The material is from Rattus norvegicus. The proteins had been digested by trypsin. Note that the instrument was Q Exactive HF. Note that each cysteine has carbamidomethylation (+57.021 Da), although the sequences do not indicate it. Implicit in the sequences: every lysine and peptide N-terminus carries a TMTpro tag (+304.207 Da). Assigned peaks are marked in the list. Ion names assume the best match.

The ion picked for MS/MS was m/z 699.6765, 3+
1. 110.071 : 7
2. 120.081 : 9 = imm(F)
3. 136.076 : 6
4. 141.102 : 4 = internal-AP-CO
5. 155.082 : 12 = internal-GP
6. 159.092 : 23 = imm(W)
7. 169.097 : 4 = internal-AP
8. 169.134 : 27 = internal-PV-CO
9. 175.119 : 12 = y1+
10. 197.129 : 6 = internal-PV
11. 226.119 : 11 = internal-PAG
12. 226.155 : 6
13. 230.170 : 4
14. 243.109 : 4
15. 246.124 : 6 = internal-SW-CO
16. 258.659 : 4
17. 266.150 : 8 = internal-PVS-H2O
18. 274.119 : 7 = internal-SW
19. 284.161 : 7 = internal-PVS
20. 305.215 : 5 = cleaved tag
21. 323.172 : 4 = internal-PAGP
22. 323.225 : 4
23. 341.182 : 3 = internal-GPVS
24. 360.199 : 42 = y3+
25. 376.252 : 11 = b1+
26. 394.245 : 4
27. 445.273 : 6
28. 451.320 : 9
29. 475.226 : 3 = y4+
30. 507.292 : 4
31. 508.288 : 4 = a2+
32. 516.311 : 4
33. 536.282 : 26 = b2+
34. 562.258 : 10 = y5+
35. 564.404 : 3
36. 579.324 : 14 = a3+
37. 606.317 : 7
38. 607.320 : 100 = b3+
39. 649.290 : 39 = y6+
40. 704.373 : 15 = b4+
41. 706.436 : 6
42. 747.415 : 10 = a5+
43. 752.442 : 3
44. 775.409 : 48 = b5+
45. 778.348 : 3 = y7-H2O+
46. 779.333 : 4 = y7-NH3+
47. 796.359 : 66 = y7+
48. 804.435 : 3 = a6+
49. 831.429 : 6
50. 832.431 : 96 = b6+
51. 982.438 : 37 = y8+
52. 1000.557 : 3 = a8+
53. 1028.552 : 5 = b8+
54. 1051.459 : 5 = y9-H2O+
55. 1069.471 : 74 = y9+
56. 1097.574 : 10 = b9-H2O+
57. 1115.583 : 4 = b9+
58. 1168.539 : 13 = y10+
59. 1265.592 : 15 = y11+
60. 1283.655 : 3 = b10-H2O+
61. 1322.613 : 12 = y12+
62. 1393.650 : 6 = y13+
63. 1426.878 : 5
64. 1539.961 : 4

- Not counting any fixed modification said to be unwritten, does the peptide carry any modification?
  The answer is no.

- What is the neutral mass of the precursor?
  2096.008 Da. Working: subtract the proton mass 1.00728 from the m/z, then multiply by 3.

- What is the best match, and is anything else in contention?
    ACAPAGPVSWFSSDGQR - firm